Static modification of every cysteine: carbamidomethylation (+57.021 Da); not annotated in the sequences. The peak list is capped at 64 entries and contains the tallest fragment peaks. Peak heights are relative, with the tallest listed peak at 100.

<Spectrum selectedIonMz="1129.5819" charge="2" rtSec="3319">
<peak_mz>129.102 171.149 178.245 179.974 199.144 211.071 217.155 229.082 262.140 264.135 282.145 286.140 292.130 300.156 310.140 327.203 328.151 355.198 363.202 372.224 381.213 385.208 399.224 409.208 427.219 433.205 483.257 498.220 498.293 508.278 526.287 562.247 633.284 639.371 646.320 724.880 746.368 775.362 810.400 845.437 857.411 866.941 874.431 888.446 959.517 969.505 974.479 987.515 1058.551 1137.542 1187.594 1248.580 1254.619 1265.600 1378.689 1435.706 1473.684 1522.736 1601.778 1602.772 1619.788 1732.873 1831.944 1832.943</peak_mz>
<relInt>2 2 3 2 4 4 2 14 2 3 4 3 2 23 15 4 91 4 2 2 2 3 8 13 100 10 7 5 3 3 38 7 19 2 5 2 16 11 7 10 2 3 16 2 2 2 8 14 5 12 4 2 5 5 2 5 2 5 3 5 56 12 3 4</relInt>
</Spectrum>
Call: [+42.0106]-EGVVVLPSGLQYEVIAEGNDK - 85%
Formula: C100H160N24O35
Theoretical neutral mass: 2257.1478 Da
Precursor mass error: +0.6 ppm
Observed mass: 2257.149 Da
Stretches of unproven order: E1-G2, G18-N19, D20-K21
Ion assignments: 129.102 (y_1-H2O) | 171.149 (int VV-CO) | 199.144 (int VV) | 211.071 (b_2-H2O) | 229.082 (b_2) | 262.140 (y_2) | 264.135 (int QY-CO) | 292.130 (int QY) | 300.156 (a_3) | 310.140 (b_3-H2O) | 328.151 (b_3) | 355.198 (int LPSG) | 399.224 (a_4) | 409.208 (b_4-H2O) | 427.219 (b_4) | 433.205 (y_4) | 483.257 (int PSGLQ) | 498.293 (a_5) | 508.278 (b_5-H2O) | 526.287 (b_5) | 562.247 (y_5) | 633.284 (y_6) | 639.371 (b_6) | 646.320 (int PSGLQY) | 746.368 (y_7) | 810.400 (y_15++) | 845.437 (y_8) | 866.941 (y_16++) | 974.479 (y_9) | 1137.542 (y_10) | 1248.580 (y_11-NH3) | 1265.600 (y_11) | 1378.689 (y_12) | 1435.706 (y_13) | 1522.736 (y_14) | 1601.778 (y_15-H2O) | 1602.772 (y_15-NH3) | 1619.788 (y_15) | 1732.873 (y_16) | 1831.944 (y_17) | 1832.943 (y_17 13C)

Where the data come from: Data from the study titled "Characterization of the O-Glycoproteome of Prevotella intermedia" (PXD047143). Sample: Prevotella intermedia ATCC 25611 = DSM 20706. Experimental condition: strain: ATCC 25611. Protease for the digest: trypsin. The mass spectrometer used was Orbitrap Fusion Lumos, with HCD as the fragmentation method.